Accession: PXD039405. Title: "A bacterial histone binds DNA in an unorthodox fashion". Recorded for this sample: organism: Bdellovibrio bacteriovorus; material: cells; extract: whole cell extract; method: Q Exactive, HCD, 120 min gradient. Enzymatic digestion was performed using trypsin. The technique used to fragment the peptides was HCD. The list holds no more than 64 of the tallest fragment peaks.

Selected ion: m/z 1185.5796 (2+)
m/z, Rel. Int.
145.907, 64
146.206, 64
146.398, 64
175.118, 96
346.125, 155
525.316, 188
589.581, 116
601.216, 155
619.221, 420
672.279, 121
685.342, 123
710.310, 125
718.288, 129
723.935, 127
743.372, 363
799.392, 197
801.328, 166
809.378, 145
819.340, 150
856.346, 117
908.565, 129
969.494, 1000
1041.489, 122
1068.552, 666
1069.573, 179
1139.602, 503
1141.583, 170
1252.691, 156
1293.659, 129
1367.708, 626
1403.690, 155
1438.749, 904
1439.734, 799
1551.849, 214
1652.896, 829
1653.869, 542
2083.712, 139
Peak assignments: 346.125: int TED; 525.316: y4; 601.216: b6-H2O; 619.221: b6; 685.342: y5; 718.288: b7; 799.392: y6; 801.328: b8-H2O; 819.340: b8; 969.494: y8; 1068.552: y9; 1139.602: y10; 1252.691: y11; 1367.708: y12; 1438.749: y13; 1551.849: y14; 1652.896: y15
Candidates, best first:
  SGETEDVTIADLAVGLNC[Carbamidomethyl]HQIK - very high, 99%
Modified residues: carbamidomethylation on C18 | Mass error: -3.6 ppm | Explained intensity: 64% | Observed mass: 2369.145 Da | Order not fixed by the main ion series: S1-D6, G15-L16, H19-K22